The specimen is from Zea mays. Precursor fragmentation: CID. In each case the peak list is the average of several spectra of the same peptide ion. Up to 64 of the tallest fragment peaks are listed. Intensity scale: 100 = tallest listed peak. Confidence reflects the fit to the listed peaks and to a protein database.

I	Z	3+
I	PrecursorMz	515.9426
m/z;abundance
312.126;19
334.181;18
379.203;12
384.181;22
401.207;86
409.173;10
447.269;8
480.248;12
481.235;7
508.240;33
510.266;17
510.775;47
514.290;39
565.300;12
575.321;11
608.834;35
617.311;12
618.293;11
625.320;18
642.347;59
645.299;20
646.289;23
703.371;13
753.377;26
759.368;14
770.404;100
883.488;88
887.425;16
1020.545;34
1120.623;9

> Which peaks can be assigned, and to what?
y6+: 770.40
y7+: 883.49
y3+: 401.21
y5+: 642.35
y8++: 510.78
y4+: 514.29
y10++: 608.83
y8+: 1020.55
b5-H2O+: 508.24
y6-NH3+: 753.38
b6-NH3+: 646.29
y3-NH3+: 384.18
b6-H2O+: 645.30
b3-H2O+: 312.13
y5-NH3+: 625.32
internal PVH: 334.18
b8-NH3+: 887.43
b7-NH3+: 759.37
internal PVHIQQ: 703.37
internal HIQ: 379.20
internal PVHIQ: 575.32
b4-H2O+: 409.17
internal PVHI: 447.27

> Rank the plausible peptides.
QSNPVHIQQLPER 99%

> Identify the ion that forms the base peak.
m/z 770.404 is due to y6+, that is, the last 6 residues (QQLPER), charge 1+.